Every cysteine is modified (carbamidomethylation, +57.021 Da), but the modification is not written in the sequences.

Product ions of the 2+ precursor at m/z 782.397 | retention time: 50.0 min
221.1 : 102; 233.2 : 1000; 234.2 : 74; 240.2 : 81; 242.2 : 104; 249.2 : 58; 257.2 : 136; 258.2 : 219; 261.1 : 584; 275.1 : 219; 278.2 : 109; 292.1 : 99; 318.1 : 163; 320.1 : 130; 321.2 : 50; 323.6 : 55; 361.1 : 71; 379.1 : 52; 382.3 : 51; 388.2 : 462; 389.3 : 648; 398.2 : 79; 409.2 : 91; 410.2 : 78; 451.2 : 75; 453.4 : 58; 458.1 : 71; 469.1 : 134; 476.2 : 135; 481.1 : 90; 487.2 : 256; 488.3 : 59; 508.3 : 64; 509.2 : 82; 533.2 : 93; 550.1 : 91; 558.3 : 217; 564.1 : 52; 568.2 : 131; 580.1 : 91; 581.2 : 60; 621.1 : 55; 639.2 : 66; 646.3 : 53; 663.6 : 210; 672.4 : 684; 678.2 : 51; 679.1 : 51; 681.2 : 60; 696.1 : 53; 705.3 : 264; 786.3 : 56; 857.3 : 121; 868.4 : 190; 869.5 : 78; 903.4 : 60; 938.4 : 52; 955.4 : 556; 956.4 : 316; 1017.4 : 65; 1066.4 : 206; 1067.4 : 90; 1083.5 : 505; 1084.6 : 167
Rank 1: GYPYQSYFAVLQK
Match probability: 0.99
Chemical formula: C76H106N16O20 | Monoisotopic mass: 1562.7769 Da | Share of listed intensity explained: 46% | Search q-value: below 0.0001 | Observed mass: 1562.779 Da | Residues the ladder does not order: G1-Y2, Q12-K13
Assignments: 672.4 y11^2 | 955.4 y8 | 1083.5 y9 | 388.2 y3 | 956.4 y8 13C | 705.3 y6 | 487.2 y4 | 258.2 y2-NH3 | 275.1 y2 | 558.3 y5 | 868.4 y7 | 1084.6 y9 13C | 318.1 b3 | 221.1 b2 | 533.2 y9-H2O^2 | 481.1 b4 | 869.5 y7 13C | 488.3 y4 13C | 696.1 b6 | 938.4 y8-NH3 | 678.2 b6-H2O

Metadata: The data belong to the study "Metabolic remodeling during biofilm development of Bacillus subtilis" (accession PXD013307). Species of origin: Bacillus subtilis subsp. subtilis NCIB 3610 = ATCC 6051 = DSM 10. Conditions of this sample: strain: NCIB 3610; material: pellicle biofilm cells; time: 32 h. Digested with trypsin. The experiment used HCD for fragmentation. MS2 resolution: low (0.5 m/z tolerance).